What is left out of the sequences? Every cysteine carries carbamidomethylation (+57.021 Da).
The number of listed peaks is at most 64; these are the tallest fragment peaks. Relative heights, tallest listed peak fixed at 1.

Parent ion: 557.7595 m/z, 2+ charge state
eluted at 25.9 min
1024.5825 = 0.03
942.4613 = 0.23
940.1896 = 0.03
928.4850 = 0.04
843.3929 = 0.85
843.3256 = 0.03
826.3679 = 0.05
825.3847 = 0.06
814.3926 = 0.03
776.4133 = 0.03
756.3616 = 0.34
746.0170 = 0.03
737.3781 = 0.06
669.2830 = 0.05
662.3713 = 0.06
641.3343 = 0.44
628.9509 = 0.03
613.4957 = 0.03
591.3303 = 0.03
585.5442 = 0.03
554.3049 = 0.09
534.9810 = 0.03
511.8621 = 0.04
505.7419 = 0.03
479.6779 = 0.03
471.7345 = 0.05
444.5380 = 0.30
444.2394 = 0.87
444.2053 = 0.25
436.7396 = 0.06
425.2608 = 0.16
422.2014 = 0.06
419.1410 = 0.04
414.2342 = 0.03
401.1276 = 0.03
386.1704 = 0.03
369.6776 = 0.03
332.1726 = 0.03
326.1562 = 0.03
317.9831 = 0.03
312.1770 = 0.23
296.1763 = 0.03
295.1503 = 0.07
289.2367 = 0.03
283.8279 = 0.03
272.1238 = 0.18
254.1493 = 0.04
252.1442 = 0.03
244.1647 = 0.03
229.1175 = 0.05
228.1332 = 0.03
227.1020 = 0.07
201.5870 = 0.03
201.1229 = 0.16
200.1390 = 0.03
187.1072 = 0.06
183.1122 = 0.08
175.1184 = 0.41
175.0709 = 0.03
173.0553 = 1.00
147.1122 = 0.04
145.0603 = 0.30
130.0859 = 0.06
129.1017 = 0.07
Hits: {"(carb)-EVSDSEIHR": "firm"}
Modifications: carbamylation on the N-terminus
Explained intensity: 60%
From protein: Myomesin-2 (MYOM2, P54296)
Residues the ladder does not order: none
Peaks accounted for: 175.12 y1+ +R, 312.18 y2+ +H, 425.26 y3+ +I, 554.30 y4+ +E, 641.33 y5+ +S, 756.36 y6+ +D, 843.39 y7+ +S, 422.20 y7++, 942.46 y8+ +V, 471.73 y8++, 173.06 b1+ +(carb)-E, 272.12 b2+ +V, 295.15 y2-NH3+, 369.68 y6-H2O++, 825.38 y7-H2O+, 826.37 y7-NH3+, 145.06 a1+, 187.11 internal VS, 419.14 internal SDSE

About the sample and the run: The sample was sourced from Homo sapiens. The sample: clinical group: histologically normal; time: adult; material: heart; extract: basic reversed-phase peptide fractionation; method: basic reversed-phase fractionation, LTQ Orbitrap Elite; fraction: 20. The sample was digested using trypsin. For these spectra the fragmentation method was HCD.